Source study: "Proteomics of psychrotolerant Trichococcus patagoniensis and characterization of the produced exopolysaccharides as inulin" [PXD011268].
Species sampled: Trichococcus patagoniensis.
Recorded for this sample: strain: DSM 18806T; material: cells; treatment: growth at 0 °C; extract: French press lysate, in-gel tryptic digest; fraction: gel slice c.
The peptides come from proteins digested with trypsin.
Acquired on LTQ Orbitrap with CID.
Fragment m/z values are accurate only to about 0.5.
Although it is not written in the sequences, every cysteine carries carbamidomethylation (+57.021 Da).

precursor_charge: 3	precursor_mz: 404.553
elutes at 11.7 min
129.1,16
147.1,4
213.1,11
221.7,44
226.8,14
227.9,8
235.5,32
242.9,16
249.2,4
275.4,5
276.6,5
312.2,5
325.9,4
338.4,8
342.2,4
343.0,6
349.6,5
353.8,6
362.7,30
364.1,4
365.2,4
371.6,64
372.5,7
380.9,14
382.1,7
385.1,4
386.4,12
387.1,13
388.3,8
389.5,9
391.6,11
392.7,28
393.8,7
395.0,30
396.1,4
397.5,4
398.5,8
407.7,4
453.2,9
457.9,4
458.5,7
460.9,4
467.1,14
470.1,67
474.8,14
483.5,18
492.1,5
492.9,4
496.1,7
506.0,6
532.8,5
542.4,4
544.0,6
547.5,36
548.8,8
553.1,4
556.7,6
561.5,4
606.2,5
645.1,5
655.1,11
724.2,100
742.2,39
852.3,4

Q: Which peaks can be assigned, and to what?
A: y1 +K at 147.1; y3 +YA at 380.9; y4 +Y at 544.0; y5 +T at 645.1; y6 +P at 742.2; y10 2+ at 556.7; b3 +VKN at 342.2; b5 +GA at 470.1; b5 2+ at 235.5; y6-H2O 2+ at 362.7; b5-H2O 2+ at 226.8; y6 2+ or y10 3+ at 371.6

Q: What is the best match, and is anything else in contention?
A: VKNGAPTYYAK
Certainty: 0.99

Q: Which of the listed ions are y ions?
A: y1, y3, y4, y5, y6 and y10.

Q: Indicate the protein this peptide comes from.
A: Glucose-1-phosphate adenylyltransferase (C8U37_105120, A0A2T5IN24), residues 283 to 293.